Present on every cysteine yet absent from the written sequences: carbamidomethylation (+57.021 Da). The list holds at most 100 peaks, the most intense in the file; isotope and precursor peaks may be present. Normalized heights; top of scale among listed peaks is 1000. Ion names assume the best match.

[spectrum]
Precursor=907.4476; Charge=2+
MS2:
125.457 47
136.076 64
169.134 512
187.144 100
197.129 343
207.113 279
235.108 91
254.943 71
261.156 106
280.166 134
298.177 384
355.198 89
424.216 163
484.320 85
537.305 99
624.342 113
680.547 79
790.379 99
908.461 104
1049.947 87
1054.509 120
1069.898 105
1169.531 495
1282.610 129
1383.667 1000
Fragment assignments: y2 +NK at 261.156 | y3 +Y at 424.216 | y4 +I at 537.305 | y5 +S at 624.342 | y9 at 1054.509 | y10 +D at 1169.531 | y11 +I at 1282.610 | y12 +T at 1383.667 | b2 +SF at 235.108 | a2 at 207.113 | int. PV-CO at 169.134 | int. PV at 197.129 | int. PVT-H2O at 280.166 | int. PVT at 298.177 | Imm-Y at 136.076
Candidates:
  SFPVTIDDTVDSIYNK: 99%
Chemical formula: C81H124N18O29
Calculated monoisotopic mass: 1812.8782 Da
Intensity explained: 82%
Organism: Trichoplusia ni
Observed mass: 1812.881 Da

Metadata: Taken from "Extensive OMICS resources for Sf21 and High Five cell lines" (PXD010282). The study's record names Spodoptera frugiperda and Trichoplusia ni. Experimental condition: strain: High Five; material: cells; extract: tryptic peptides, high pH reversed-phase prefractionated; method: MaxQuant Andromeda peak list, HCD FTMS. Enzyme used for proteolysis: trypsin. Where isotope peaks gave a fragment's charge, it was converted to its singly charged m/z.